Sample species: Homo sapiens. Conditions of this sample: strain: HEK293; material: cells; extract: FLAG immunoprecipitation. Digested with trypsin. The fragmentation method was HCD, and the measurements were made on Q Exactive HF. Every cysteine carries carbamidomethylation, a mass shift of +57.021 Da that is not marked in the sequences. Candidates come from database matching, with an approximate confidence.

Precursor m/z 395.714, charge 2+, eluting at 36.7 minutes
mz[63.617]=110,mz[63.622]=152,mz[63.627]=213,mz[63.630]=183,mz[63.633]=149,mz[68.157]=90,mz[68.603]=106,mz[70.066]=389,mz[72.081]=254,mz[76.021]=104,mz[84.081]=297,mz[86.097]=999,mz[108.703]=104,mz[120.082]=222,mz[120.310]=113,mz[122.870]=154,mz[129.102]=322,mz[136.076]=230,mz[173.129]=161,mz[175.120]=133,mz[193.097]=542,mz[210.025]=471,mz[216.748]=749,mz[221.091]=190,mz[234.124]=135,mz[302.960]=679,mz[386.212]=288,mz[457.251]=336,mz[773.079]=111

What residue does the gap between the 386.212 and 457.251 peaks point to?
The separation is 71.039, consistent with alanine (A) at residue mass 71.037.

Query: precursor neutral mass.
Computed: 789.413 Da. Method: (m/z − 1.00728) × 2.

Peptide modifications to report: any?
Modifications to report: none.

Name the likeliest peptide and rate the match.
  GYLAGPGR 0.95

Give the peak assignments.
{"86.10": "L/I immonium", "193.10": "a2", "70.07": "P immonium", "457.25": "y5", "386.21": "y4", "136.08": "Y immonium", "221.09": "b2", "175.12": "y1"}

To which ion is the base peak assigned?
The ion observed at m/z 86.097 is L/I immonium. It represents the immonium ion of leucine or isoleucine.

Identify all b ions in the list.
b2.